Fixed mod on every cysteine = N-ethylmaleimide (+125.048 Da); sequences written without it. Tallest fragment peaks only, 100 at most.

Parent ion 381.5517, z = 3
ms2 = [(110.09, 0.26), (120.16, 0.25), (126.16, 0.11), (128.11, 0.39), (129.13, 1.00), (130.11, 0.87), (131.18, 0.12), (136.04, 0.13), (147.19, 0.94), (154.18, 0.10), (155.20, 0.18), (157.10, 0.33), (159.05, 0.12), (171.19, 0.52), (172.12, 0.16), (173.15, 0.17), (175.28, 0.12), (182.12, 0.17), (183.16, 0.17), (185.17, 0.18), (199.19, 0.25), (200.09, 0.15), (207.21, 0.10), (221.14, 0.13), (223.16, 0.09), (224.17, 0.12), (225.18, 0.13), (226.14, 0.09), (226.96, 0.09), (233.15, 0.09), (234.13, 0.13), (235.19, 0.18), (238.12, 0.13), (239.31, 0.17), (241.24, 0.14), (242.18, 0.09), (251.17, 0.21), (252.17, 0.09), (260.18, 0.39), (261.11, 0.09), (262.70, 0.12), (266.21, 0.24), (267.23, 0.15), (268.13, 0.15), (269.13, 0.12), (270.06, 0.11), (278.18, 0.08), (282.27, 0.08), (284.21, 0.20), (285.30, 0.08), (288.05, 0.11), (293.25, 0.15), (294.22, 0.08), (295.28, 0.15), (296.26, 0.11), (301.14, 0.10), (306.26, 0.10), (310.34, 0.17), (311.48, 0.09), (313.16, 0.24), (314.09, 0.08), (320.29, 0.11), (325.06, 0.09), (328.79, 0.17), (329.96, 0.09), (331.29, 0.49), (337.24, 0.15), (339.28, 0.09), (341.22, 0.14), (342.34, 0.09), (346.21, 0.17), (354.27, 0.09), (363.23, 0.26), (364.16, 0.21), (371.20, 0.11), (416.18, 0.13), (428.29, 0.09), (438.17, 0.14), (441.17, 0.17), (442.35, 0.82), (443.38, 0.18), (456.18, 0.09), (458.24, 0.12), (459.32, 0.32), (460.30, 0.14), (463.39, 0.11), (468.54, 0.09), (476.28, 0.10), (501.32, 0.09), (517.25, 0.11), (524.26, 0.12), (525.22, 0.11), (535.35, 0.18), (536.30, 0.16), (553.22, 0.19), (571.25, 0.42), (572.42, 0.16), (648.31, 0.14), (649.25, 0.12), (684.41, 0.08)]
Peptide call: (ac)-LKGDDLQAIK
Confidence: 90%
Formula: C50H87N13O17; Calculated mass: 1141.6343 Da; Precursor error: -0.9 ppm; Share of listed intensity explained: 33%; Cleavages seen: 8 of 9; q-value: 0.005; Order not fixed by the main ion series: L1-K2
Fragment ions:
a1: 128.11
y1-H2O: 129.13
y1: 147.19
b3++: 171.19
y2: 260.18
b2-H2O: 266.21
b2: 284.21
y3: 331.29
b3: 341.22
b8++: 442.35
b4: 456.18
y4: 459.32
b5: 571.25
b6: 684.41

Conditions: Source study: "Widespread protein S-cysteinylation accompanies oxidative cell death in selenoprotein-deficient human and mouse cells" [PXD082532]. The study covers Homo sapiens and Mus musculus. Sample details: extract: in-gel tryptic digest. Digestion protease: trypsin. Data were collected with HCD fragmentation on Orbitrap Fusion Lumos. The fragment scans are low resolution (about ±0.5 m/z).